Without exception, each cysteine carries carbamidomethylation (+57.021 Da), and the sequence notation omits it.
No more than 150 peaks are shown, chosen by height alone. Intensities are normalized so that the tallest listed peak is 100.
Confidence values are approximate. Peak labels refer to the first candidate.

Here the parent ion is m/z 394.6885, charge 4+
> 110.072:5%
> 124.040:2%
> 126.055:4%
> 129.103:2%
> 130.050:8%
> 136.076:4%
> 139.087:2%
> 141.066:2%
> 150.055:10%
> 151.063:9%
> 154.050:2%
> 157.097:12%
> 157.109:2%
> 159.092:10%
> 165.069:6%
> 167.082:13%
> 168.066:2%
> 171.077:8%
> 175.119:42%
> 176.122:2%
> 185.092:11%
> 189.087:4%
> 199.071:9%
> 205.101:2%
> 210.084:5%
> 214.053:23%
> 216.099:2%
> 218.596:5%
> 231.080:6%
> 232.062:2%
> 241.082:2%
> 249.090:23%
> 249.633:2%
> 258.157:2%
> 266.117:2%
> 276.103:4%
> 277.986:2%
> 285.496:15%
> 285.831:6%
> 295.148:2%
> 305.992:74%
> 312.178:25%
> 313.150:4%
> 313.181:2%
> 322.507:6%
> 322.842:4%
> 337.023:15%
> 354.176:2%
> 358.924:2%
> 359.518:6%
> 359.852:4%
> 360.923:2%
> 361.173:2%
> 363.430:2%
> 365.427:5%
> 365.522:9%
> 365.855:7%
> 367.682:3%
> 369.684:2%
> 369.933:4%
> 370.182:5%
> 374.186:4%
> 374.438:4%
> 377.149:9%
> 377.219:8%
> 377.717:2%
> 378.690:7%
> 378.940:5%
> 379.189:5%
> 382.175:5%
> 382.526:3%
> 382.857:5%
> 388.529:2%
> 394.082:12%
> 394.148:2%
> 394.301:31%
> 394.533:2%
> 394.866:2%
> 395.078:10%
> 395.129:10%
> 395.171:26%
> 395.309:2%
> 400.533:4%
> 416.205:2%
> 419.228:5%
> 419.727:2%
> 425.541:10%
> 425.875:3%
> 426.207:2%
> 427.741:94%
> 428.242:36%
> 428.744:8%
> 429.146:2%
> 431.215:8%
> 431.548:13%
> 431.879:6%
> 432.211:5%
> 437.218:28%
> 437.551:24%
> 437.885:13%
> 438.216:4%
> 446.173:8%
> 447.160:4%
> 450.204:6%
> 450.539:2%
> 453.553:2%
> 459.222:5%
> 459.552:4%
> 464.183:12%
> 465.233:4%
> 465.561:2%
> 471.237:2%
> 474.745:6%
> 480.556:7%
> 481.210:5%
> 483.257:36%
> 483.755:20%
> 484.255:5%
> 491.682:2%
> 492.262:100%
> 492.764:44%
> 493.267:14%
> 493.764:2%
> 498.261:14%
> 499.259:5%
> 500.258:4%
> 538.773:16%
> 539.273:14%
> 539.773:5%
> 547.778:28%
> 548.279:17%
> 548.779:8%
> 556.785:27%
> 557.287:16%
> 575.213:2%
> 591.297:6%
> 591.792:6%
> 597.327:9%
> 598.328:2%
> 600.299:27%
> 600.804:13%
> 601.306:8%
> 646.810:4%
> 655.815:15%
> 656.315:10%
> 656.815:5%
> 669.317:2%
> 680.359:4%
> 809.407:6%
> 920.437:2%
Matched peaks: 492.262 (y7(2+)) | 427.741 (y6(2+)) | 492.764 (y7(2+) isotope) | 175.119 (y1) | 428.242 (y6(2+) isotope) | 483.257 (y7-H2O(2+)) | 547.778 (y8-H2O(2+)) | 556.785 (y8(2+)) | 600.299 (y9(2+)) | 312.178 (y2) | 249.090 (b2) | 483.755 (y7-H2O(2+) isotope) | 548.279 (y8-H2O(2+) isotope) | 557.287 (y8(2+) isotope) | 655.815 (y10-NH3(2+)) | 285.496 (y6(3+)) | 493.267 (y7(2+) 2nd isotope) | 498.261 (y3) | 600.804 (y9(2+) isotope) | 464.183 (b4) | 185.092 (b2-CH4SO) | 656.315 (y10-NH3(2+) isotope) | 159.092 (immonium W) | 377.149 (b3) | 597.327 (y4) | 601.306 (y9(2+) 2nd isotope) | 428.744 (y6(2+) 2nd isotope) | 548.779 (y8-H2O(2+) 2nd isotope) | 377.219 (y5(2+)) | 446.173 (b4-H2O) | 378.690 (precursor-CH4SO(4+)) | 231.080 (b2-H2O) | 591.792 (y9-NH3(2+)) | 285.831 (y6(3+) isotope) | 591.297 (y9-H2O(2+)) | 110.072 (immonium H) | 419.228 (y6-NH3(2+)) | 656.815 (y10-NH3(2+) 2nd isotope) | 481.210 (b8-H2O(2+)) | 378.940 (precursor-CH4SO(4+) isotope) | 379.189 (precursor-CH4SO(4+) 2nd isotope) | 484.255 (y7-H2O(2+) 2nd isotope) | 313.150 (b3-CH4SO) | 447.160 (b4-NH3) | 400.533 (y9(3+)) | 276.103 (int(M[+15.9949]Q)) | 313.181 (y2 isotope) | 493.764 (y7(2+) 3rd isotope) | 598.328 (y4 isotope) | 258.157 (int(TR)) | 295.148 (y2-NH3) | 216.099 (int(QS)) | 575.213 (b5-H2O) | 157.109 (y1-H2O) | 176.122 (y1 isotope) | 249.633 (y3(2+)) | 419.727 (y6-NH3(2+) isotope) | 377.717 (y5(2+) isotope)
Top hit: TM[+15.9949]QSEETRVWHR - 99%
Mods: oxidation on M2
Chemical formula: C65H102N22O22S
Cleavages seen: 10 of 11
Taxon: Homo sapiens
Order taken from the database: T1-M2

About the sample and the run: The sample was taken from Homo sapiens. Proteolysis was carried out with trypsin. Fragmentation was done with HCD.